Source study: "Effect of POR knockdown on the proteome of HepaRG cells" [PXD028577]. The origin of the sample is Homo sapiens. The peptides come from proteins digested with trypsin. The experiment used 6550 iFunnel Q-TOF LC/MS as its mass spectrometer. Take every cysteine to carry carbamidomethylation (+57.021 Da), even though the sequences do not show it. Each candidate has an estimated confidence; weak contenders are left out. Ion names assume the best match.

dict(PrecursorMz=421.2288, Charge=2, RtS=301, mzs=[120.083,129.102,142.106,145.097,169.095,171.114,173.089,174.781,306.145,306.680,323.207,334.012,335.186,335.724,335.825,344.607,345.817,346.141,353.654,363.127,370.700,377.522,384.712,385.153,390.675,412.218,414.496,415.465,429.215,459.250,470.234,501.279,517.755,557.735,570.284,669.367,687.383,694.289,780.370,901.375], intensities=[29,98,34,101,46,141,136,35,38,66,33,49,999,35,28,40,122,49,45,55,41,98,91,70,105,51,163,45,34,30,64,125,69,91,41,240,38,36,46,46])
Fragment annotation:
* 501.279 = y4
* 669.367 = y6
* 335.186 = y6²⁺
* 173.089 = b2
* 570.284 = b6
* 145.097 = a2
* 412.218 = prec-H2O²⁺
* 169.095 = internal PA
Candidate: ATPAQTPR
Confidence in the match: moderate, 75%
Alternatives: -